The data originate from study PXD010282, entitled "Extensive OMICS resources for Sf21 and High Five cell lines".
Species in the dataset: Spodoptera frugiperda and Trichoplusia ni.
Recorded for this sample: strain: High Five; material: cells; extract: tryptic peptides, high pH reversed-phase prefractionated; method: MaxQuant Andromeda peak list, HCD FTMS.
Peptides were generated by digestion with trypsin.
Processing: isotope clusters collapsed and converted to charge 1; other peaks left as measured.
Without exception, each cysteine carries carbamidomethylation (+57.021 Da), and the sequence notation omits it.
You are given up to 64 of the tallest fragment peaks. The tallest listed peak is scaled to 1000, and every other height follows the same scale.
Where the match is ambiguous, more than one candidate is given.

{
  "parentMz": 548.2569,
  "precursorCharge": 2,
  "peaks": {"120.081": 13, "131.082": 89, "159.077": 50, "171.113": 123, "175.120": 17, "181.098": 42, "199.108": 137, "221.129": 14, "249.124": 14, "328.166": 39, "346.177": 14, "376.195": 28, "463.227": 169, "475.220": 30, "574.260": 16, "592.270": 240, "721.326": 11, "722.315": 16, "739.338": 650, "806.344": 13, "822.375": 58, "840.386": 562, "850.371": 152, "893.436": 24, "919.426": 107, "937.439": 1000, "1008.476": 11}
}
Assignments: 120.081 -> immonium F | 131.082 -> a2 | 159.077 -> b2 | 171.113 -> internal PT-CO | 175.120 -> y1 | 181.098 -> internal PT-H2O | 199.108 -> internal PT | 221.129 -> internal TF-CO | 249.124 -> internal TF | 328.166 -> internal PTF-H2O | 346.177 -> internal PTF | 376.195 -> y3 | 463.227 -> y4 | 475.220 -> internal PTFE | 574.260 -> y5-H2O | 592.270 -> y5 | 721.326 -> y6-H2O | 722.315 -> y6-NH3 | 739.338 -> y6 | 822.375 -> y7-H2O | 840.386 -> y7 | 919.426 -> y8-H2O | 937.439 -> y8 | 1008.476 -> y9
Suggested sequence: SAPTFESSNR, probability 0.99
Modified residues: none
Molecular formula: C45H70N14O18
Mass error: -0.0 ppm
Matched intensity: 95%
Bond coverage: 8 of 9
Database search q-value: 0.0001
From protein: Uncharacterized protein LOC113495595 isoform X1 (LOC113495595, A0A7E5VPD6)
Residues: 133-142
Protein's organism: Trichoplusia ni